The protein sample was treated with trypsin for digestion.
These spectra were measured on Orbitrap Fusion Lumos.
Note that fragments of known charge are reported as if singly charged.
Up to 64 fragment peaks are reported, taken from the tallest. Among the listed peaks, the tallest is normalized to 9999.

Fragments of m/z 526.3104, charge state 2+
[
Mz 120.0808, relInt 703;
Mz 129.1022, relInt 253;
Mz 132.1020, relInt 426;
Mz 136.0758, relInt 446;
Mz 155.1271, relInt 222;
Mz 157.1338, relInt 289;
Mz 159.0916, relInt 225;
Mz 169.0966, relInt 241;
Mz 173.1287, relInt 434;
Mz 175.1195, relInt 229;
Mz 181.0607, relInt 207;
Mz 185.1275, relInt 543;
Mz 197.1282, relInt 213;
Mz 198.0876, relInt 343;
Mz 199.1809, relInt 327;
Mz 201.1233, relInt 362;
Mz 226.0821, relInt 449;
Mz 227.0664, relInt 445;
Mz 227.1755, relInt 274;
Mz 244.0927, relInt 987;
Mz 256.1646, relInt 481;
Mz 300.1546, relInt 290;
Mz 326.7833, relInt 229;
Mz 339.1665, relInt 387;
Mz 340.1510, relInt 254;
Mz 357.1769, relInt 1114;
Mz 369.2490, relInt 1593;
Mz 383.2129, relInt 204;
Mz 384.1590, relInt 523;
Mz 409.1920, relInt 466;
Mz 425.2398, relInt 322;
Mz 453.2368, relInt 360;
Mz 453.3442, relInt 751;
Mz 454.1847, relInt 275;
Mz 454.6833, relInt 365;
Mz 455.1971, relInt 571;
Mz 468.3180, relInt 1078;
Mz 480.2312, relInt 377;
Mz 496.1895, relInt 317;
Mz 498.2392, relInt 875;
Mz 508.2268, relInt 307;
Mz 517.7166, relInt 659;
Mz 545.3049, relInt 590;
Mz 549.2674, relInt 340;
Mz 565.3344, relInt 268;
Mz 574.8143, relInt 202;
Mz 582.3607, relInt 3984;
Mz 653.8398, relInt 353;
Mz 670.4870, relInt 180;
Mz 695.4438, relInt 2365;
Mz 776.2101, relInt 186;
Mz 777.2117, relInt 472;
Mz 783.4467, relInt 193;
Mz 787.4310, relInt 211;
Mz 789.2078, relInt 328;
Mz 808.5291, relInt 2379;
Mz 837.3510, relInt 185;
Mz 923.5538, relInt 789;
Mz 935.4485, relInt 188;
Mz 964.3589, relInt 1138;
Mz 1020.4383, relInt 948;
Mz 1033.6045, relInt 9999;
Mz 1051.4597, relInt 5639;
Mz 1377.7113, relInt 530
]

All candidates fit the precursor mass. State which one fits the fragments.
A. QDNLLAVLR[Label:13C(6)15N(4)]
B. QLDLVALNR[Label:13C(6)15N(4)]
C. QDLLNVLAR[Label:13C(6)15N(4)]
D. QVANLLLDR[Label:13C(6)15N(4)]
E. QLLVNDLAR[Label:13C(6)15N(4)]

Candidate C. Number of matched b and y ions: 5 for A, 5 for B, 10 for C, 3 for D and 4 for E.

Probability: 0.99
Peak annotations: y1 at 185.1275 | b2-H2O at 226.0821 | b2-NH3 at 227.0664 | b2 at 244.0927 | y2 at 256.1646 | b3-H2O at 339.1665 | b3-NH3 at 340.1510 | b3 at 357.1769 | y3 at 369.2490 | b4-NH3 at 453.2368 | y4 at 468.3180 | y5-NH3 at 565.3344 | y5 at 582.3607 | y6 at 695.4438 | y7 at 808.5291 | y8 at 923.5538